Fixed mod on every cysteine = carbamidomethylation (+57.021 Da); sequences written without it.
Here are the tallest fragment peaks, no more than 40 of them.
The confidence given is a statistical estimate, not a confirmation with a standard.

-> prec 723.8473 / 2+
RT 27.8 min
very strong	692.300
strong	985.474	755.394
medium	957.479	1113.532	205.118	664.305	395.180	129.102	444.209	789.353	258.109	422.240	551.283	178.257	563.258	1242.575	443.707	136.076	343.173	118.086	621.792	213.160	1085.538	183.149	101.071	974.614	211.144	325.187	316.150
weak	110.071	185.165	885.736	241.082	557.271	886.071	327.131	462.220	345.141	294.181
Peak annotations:
b6: 692.30
b9: 985.47
y7: 755.39
a9: 957.48
b10: 1113.53
y2: 205.12
a6: 664.31
b7++: 395.18
y4-H2O: 444.21
b7: 789.35
int. QE: 258.11
int. PPVQ: 422.24
int. PPVQE: 551.28
b5: 563.26
b11: 1242.58
b8++: 443.71
immonium Y: 136.08
b3: 343.17
y1: 118.09
b11++: 621.79
a10: 1085.54
immonium Q: 101.07
int. PVQ: 325.19
y3-H2O: 316.15
b10++: 557.27
int. QES-H2O: 327.13
y4: 462.22
int. QES: 345.14
int. PPV: 294.18
Call: RADGYEPPVQESV
P(correct): 99%
Formula: C62H95N17O23

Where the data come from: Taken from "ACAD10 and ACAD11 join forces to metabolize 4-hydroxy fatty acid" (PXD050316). The sample was sourced from Homo sapiens. HA/SBP-tagged ACAD10 affinity-purified from HepG2 lysate with anti-HA or streptavidin beads; S-Trap digestion with trypsin/LysC; nano-LC reversed-phase C18 gradient; Orbitrap Fusion Lumos DDA with HCD, Orbitrap MS1/MS2; Proteome Discoverer Sequest search. Sample conditions: material: cell lysate affinity pull-down; extract: anti-HA pull-down. How were the spectra acquired? On Orbitrap Fusion Lumos, using HCD.